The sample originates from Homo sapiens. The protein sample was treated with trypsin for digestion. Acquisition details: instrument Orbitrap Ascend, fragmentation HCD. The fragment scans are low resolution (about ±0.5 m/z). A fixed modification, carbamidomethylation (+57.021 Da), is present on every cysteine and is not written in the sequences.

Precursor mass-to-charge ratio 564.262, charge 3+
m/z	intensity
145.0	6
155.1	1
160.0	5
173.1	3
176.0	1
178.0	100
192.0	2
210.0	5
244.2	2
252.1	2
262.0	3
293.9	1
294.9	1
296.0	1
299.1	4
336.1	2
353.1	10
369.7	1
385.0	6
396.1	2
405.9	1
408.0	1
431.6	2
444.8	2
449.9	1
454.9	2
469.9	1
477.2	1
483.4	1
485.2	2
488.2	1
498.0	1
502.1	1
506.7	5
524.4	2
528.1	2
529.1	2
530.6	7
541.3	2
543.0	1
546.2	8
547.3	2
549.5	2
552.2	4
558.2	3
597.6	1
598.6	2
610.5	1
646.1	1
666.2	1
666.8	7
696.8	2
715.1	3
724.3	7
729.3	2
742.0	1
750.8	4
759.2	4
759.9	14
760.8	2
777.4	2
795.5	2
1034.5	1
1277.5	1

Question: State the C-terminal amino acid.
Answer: K (lysine).

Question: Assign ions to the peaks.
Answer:
y14^2 or b15-H2O^2	759.9
b10^2	546.2
y13^2	724.3
y12^2	666.8
y15^3	530.6
a2	145.0
y3	299.1
y14-H2O^2	750.8
b2	173.1
y15^2	795.5
b13^2	696.8
y7	729.3
y10^2	541.3
y11^2	598.6

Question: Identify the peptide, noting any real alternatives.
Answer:
#1 TAADK(+8.01)DR(+10.01)GEEDADGSK(+8.01) (secure)

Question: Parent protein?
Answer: Eukaryotic translation initiation factor 4 gamma 1 (EIF4G1, Q04637), residues 741 to 756.